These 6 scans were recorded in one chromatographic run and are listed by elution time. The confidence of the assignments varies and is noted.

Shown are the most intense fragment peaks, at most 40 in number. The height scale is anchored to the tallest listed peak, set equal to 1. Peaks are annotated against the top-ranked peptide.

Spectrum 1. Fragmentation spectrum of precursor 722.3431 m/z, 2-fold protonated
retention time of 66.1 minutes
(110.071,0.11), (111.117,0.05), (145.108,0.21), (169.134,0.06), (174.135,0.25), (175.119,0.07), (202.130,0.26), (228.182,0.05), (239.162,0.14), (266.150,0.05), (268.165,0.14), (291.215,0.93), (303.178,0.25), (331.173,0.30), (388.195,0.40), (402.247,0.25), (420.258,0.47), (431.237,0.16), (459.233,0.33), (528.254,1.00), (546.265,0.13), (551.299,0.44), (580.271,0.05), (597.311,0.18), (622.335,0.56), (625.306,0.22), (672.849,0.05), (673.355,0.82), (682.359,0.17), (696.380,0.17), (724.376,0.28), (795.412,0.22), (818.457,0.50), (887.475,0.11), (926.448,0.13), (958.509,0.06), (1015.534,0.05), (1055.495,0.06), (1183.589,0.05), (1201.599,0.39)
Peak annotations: none made
Proposed peptides: none found

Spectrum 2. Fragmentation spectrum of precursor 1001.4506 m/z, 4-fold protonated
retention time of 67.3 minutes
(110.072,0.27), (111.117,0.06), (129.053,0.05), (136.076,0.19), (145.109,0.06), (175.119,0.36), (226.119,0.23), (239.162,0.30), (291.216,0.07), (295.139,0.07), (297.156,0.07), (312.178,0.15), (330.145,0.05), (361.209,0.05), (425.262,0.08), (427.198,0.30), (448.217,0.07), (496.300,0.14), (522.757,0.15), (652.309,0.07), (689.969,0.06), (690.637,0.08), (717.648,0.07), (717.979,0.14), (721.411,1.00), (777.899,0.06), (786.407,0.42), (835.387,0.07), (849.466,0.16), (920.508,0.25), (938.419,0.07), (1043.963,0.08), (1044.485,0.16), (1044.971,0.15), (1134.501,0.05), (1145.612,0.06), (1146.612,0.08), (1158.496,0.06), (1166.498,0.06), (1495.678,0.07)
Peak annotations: none made
Proposed peptides: none found

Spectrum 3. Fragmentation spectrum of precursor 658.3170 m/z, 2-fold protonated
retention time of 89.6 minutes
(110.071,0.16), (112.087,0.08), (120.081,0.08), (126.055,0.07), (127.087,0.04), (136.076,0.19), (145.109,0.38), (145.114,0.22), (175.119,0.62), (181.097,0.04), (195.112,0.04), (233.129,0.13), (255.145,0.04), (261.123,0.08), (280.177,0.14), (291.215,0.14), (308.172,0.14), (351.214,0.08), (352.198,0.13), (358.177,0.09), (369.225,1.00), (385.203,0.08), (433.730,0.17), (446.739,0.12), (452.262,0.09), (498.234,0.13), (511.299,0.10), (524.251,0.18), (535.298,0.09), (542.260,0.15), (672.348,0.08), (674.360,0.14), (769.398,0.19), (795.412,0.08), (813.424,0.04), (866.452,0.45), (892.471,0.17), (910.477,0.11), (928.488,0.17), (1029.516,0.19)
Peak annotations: none made
Proposed peptides: unassigned

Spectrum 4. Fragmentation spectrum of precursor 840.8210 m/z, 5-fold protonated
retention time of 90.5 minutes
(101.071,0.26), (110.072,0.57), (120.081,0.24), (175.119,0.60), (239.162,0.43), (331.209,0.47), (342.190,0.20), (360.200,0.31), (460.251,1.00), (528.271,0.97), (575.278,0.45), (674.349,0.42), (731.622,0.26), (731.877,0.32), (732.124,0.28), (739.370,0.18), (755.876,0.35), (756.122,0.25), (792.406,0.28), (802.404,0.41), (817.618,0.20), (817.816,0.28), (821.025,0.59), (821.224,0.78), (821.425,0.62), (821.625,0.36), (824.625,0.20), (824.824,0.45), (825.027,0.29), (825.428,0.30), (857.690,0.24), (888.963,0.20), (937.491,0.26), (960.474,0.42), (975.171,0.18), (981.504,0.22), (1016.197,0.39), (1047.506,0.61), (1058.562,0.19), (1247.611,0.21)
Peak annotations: none made
Proposed peptides: no confident match

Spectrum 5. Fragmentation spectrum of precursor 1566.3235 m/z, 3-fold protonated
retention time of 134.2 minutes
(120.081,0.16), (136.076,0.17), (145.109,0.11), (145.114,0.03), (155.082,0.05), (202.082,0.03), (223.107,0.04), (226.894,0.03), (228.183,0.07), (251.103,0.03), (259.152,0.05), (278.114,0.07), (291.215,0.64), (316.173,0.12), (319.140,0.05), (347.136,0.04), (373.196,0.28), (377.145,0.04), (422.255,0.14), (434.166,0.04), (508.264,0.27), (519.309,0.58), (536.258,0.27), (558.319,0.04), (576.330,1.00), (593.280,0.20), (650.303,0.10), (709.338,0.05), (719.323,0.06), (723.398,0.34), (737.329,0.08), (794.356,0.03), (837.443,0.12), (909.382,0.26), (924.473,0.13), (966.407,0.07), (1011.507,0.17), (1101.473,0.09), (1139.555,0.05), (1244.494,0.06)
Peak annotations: none made
Proposed peptides: none found

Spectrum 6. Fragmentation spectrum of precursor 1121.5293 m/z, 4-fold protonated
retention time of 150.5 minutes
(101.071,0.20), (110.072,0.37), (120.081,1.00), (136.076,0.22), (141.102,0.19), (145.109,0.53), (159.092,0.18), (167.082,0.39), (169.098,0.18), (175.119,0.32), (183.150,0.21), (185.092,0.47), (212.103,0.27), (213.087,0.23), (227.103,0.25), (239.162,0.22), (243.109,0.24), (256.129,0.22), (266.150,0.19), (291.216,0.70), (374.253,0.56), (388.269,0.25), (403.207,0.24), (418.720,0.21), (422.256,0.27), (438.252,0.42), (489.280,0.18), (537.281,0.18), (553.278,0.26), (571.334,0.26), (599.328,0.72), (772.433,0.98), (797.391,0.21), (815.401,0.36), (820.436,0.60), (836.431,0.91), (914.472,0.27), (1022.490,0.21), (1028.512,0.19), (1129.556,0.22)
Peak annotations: none made
Proposed peptides: none found

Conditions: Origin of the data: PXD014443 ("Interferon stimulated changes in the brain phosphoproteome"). The sample is from Mus musculus. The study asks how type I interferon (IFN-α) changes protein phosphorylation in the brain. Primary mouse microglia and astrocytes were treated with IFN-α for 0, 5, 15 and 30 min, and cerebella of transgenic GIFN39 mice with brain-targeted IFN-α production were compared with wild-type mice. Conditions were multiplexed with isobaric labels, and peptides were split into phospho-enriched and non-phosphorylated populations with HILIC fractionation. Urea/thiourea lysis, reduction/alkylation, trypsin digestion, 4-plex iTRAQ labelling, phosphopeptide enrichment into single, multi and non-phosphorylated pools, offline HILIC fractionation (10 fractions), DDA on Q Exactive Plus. Recorded for this sample: material: primary astrocytes; extract: singly phosphorylated peptides; fraction: 2. The digesting enzyme was trypsin.